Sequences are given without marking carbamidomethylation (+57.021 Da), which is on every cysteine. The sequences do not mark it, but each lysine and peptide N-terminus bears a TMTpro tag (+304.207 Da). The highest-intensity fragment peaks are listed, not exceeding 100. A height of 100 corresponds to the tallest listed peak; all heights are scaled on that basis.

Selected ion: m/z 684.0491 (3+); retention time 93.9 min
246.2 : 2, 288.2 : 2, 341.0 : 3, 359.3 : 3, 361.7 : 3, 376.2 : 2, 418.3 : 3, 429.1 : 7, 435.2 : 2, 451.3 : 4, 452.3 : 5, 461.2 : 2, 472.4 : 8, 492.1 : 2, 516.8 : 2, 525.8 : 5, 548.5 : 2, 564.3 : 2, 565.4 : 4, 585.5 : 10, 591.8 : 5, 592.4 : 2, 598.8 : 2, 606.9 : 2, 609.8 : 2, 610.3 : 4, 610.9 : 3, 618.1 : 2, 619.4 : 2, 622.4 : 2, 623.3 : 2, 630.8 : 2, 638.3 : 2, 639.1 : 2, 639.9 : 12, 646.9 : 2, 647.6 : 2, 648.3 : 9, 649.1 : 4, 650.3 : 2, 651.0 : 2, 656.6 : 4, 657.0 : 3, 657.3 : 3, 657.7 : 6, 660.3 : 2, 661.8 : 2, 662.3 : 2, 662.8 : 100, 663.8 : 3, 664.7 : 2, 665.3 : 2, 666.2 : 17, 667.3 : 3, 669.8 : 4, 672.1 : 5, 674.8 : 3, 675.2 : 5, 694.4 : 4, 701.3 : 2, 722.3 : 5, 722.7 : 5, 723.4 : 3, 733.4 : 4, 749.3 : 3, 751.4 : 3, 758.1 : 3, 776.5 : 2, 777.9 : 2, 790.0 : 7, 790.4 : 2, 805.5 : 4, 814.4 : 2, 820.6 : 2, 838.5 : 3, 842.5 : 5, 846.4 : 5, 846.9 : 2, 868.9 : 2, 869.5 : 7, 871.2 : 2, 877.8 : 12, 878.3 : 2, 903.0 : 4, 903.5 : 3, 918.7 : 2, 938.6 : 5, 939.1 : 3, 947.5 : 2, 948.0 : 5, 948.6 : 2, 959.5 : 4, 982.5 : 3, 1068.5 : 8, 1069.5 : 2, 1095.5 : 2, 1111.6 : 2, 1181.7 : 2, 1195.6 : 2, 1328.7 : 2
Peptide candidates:
1. IFEGSTEIM[+15.9949]HLLIAR (99%)
Molecular formula: C86[13C]7H153N21[15N]2O26S
Precursor mass error: +0.1 ppm
Backbone bonds with an ion: 14 of 14
Measured neutral mass: 2049.125 Da
Residues whose order the peaks leave open: none
Peak annotations: 246.2 y2, 359.3 y3, 418.3 b1, 472.4 y4, 565.4 b2, 585.5 y5, 694.4 b3, 751.4 b4, 790.0 b11^2, 838.5 b5, 869.5 y7, 903.0 b13^2, 938.6 b14^2, 982.5 y8, 1068.5 b7, 1069.5 b7 M+1, 1111.6 y9, 1181.7 b8, 1328.7 b9

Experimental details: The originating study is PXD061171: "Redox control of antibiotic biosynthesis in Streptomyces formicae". The sample was sourced from Streptomyces formicae. The sample was digested using trypsin. Fragmentation by CID; spectra measured on Orbitrap Eclipse. Fragment masses are of low resolution, good to about 0.5 m/z.